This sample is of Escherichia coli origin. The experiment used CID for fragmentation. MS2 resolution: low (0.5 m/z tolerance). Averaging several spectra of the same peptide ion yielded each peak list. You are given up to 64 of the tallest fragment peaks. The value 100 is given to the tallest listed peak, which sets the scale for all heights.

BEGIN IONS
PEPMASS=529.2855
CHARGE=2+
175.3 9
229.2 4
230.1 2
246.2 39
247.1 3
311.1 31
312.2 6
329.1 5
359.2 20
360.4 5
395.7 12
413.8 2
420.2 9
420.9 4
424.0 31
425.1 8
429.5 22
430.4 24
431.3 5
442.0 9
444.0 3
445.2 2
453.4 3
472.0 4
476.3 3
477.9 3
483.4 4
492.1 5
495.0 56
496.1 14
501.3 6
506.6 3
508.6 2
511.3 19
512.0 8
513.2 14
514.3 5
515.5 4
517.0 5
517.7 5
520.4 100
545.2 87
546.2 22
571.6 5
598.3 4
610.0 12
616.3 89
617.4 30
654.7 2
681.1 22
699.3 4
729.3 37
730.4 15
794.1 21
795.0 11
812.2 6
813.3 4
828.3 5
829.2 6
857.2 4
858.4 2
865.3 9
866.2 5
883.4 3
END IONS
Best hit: EAQLADAIAR
Reliability: secure
Chemical formula: C44H76N14O16
Monoisotopic mass: 1056.5564 Da
Bond coverage: 8 of 9
From protein: 5-oxoprolinase subunit A (pxpA, P75746)
Residues: 116-125
Taxon: Escherichia coli
Order taken from the database: E1-A2
Interpreted peaks: y(1)+ (175.3), y(2)+ (246.2), y(3)+ (359.2), y(4)+ (430.4), y(5)+ (545.2), y(6)+ (616.3), y(7)+ (729.3), y(8)++ (429.5), b(3)+ (329.1), b(4)+ (442.0), b(5)+ (513.2), b(7)+ (699.3), b(9)+ (883.4), y(6)-H2O+ (598.3), y(8)-H2O++ (420.2), b(3)-H2O+ (311.1), b(9)-H2O+ (865.3), prec-H2O++ (520.4), y(3)+ isotope (360.4), y(4)+ isotope (431.3), b(5)+ isotope (514.3), y(5)+ isotope (546.2), y(6)+ isotope (617.4), y(7)+ isotope (730.4), b(9)-H2O+ isotope (866.2)